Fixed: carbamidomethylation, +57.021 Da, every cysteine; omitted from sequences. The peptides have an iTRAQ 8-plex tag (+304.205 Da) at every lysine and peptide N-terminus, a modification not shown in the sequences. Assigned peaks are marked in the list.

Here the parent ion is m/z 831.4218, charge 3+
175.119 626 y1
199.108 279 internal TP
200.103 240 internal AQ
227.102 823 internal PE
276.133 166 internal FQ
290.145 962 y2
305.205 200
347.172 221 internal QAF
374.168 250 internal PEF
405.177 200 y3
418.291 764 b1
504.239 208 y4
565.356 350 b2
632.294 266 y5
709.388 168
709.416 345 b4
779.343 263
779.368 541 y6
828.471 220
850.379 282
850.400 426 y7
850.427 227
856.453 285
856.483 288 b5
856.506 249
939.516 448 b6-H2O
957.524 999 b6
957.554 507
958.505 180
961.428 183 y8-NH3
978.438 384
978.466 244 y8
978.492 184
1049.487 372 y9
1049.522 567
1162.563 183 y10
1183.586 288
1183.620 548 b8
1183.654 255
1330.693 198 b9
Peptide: IFSGFTPEFLAQAFQVDDR
Confidence: very high
Alternatives: none in contention
Mods: only the fixed ones
Elemental formula: C109[13C]7H170N27[15N]O33
Precursor error: -10.2 ppm
Share of listed intensity explained: 70%
Neutral mass: 2491.244 Da

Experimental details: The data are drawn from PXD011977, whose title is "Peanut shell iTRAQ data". Organism(s): Arachis hypogaea. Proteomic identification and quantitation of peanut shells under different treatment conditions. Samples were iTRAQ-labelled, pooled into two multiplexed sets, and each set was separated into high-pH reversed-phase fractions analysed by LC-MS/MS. Experimental condition: run type: fraction series; material: shell; extract: high-pH reversed-phase peptide fraction; itraq channels: mixed treatment conditions. Digestion of the proteins employed trypsin. The instrument in this experiment was TripleTOF 5600.